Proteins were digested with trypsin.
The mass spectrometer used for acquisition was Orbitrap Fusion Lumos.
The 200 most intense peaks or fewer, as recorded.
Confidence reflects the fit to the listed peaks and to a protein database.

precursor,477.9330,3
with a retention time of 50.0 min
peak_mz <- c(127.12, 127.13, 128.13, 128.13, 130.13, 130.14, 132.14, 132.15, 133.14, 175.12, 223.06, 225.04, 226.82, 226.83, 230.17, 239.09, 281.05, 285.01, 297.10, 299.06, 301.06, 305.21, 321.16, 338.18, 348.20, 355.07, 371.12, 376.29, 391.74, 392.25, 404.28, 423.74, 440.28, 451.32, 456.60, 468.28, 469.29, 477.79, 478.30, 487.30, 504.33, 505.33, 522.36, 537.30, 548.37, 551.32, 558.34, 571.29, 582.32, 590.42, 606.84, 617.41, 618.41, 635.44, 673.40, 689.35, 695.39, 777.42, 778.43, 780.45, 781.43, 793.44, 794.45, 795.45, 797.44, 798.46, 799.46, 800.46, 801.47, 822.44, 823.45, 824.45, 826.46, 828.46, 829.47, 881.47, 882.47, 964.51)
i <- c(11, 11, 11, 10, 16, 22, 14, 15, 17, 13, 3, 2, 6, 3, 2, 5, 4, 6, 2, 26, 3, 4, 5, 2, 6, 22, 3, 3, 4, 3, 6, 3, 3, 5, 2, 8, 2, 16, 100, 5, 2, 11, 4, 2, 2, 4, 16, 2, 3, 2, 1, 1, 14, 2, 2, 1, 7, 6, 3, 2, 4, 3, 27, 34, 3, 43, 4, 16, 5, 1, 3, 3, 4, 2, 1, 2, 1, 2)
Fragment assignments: 127.12 [reporter], 127.13 [reporter], 128.13 [reporter], 128.13 [reporter], 130.13 [reporter], 130.14 [reporter], 132.14 [reporter], 132.15 [reporter], 133.14 [reporter], 175.12 [y1], 305.21 [tag ion], 348.20 [y6(2+)], 376.29 [a1], 404.28 [b1], 456.60 [precursor-64(3+)], 469.29 [y4-18], 487.30 [y4], 551.32 [b2], 558.34 [y5], 673.40 [b3-64], 695.39 [y6], 881.47 [y7], 882.47 [y7 isotope], 964.51 [y8-64]
Top hit: [+304.2071]-VM[+15.9949]WHAAQIR
Match probability: 0.99
Runners-up: none
Mods: a TMTpro tag on the N-terminus and oxidation on M2
Chemical formula: C58[13C]7H103N17[15N]2O15S
Precursor mass error: -0.4 ppm
Intensity explained: 31%
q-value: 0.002